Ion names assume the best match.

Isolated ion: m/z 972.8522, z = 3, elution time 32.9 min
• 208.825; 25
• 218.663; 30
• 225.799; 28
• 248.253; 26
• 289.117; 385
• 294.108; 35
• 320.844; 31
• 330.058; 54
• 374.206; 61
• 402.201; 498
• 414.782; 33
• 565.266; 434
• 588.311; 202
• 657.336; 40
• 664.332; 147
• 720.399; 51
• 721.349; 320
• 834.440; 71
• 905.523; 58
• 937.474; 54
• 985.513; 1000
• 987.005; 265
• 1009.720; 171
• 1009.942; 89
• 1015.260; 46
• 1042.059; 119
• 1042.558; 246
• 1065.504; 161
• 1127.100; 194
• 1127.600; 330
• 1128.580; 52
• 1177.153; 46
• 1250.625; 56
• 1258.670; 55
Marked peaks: 588.31 [y6], 1065.50 [y10], 1250.63 [y12 +GK], 985.51 [y20²⁺], 1042.06 [y21²⁺ +L], 1127.10 [y23²⁺ +GL], 289.12 [b2 +[Formyl]-YP], 402.20 [b3 +I], 565.27 [b4 +Y], 664.33 [b5 +V], 721.35 [b6 +G], 834.44 [b7 +L], 374.21 [a3], 1042.56 [y21²⁺ M+1], 1127.60 [y23²⁺ M+1]
Likeliest peptide: [Formyl]-YPIYVGLLPPAAQAALGKPHQDGVGAER (confidence 0.40) or other (confidence 0.60)

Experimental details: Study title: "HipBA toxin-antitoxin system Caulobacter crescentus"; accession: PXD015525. The sample was sourced from Caulobacter vibrioides NA1000. Sample conditions: strain: NA1000; material: cells; genotype: wild type; time: exponential phase; medium: PYE; extract: SCX fraction, IMAC phosphopeptide enrichment. Proteins were subjected to digestion with trypsin. Acquisition: HCD on Q Exactive.